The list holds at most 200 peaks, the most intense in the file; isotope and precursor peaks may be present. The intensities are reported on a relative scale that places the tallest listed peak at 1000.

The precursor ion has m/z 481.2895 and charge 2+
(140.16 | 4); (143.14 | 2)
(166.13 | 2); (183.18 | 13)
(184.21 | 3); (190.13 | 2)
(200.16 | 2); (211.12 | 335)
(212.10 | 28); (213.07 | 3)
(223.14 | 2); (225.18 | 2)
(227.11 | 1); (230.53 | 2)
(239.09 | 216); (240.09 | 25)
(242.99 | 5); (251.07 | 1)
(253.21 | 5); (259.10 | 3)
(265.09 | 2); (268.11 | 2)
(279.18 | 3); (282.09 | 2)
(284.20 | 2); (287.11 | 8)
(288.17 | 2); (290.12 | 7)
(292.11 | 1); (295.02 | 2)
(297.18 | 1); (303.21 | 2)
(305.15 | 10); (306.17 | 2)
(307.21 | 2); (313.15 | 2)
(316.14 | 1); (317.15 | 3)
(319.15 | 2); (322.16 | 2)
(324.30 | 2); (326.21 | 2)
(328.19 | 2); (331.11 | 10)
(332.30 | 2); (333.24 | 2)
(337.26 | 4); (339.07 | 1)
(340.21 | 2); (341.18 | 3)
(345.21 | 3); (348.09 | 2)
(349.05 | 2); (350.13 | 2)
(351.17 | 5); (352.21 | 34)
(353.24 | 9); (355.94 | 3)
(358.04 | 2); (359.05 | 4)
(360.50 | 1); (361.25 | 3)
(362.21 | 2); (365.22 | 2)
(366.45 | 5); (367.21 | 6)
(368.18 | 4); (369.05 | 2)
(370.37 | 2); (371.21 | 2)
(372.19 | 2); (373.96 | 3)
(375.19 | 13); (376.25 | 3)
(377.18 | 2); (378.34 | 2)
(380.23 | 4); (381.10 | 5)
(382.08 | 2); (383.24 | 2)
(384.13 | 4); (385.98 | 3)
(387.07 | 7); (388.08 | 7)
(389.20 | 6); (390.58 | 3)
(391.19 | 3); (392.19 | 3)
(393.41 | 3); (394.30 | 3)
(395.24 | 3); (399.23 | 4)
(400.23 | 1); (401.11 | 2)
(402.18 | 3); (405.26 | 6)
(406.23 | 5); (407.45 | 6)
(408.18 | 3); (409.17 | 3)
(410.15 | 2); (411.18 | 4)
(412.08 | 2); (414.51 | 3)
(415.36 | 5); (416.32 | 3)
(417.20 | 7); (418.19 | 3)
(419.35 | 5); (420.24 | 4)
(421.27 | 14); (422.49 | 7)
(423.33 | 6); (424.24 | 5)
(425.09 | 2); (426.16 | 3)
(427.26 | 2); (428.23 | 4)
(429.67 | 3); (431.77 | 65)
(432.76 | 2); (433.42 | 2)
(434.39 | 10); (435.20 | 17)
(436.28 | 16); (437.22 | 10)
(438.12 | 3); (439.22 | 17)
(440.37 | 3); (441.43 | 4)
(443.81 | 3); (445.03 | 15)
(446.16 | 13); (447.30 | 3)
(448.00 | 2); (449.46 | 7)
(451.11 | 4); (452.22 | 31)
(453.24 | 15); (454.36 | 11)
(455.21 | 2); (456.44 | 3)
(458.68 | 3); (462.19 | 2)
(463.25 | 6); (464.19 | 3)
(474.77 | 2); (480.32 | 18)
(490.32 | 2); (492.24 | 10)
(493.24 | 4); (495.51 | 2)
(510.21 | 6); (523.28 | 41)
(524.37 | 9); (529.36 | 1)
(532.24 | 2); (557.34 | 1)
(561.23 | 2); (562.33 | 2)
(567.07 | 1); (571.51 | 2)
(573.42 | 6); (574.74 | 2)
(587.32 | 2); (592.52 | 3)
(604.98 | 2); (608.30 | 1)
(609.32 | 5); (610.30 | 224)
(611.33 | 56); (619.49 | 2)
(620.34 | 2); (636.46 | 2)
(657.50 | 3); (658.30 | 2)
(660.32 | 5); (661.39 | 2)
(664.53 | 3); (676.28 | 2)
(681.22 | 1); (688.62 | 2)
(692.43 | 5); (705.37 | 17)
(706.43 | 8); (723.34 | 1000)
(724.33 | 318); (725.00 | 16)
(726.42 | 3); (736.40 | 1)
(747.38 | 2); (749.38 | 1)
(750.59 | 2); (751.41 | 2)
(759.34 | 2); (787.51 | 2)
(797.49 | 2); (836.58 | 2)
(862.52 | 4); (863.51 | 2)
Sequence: [+26.0157]-VILSAFSAK
Assignment confidence: 40%
Alternatives: another sequence or form (60%)
Fragment ions:
- 211.12: a2
- 239.09: b2
- 352.21: b3
- 353.24: b3 isotope
- 452.22: y4
- 523.28: y5
- 524.37: y5 isotope
- 610.30: y6
- 611.33: y6 isotope
- 723.34: y7
- 724.33: y7 isotope

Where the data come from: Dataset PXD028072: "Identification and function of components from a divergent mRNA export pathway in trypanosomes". The sample derives from Trypanosoma cruzi Dm28c. Experimental condition: strain: Dm28c; treatment: pull-down bait TcSub2. The enzyme used for digestion was trypsin. Note that the instrument was LTQ Orbitrap XL ETD. Fragment masses are of low resolution, good to about 0.5 m/z.